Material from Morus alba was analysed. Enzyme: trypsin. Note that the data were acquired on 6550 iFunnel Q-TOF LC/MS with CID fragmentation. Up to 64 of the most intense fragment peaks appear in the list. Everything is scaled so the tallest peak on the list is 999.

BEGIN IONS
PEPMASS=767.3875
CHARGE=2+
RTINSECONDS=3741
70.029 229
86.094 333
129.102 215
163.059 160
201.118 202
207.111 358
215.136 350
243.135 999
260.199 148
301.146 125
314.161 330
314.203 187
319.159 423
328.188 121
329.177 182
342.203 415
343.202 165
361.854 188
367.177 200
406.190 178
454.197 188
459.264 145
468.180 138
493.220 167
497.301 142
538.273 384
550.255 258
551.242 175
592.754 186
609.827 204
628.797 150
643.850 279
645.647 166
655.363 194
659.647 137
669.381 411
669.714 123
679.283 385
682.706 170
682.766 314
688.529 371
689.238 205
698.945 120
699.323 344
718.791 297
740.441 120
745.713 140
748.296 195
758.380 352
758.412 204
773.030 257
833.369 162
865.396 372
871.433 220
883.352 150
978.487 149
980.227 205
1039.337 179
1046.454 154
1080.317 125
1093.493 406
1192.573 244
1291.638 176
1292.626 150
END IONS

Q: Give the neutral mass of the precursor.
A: The m/z less the proton mass (1.00728), all multiplied by 2, is 1532.760 Da.

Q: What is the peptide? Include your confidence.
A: IEVVDLVSEGSSGDK [0.99]

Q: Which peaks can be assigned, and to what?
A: 86.09 is imm L/I, 129.10 is y(1)-H2O, 215.14 is a(2), 243.14 is b(2), 301.15 is y(3)-H2O, 314.20 is a(3), 319.16 is y(3), 328.19 is int. EVV, 342.20 is b(3), 406.19 is y(4), 493.22 is y(5), 550.26 is y(6), 669.38 is b(6), 679.28 is y(7), 748.30 is y(8)-H2O, 758.38 is p-H2O^2+, 865.40 is y(9), 978.49 is y(10), 1093.49 is y(11), 1192.57 is y(12), 1291.64 is y(13)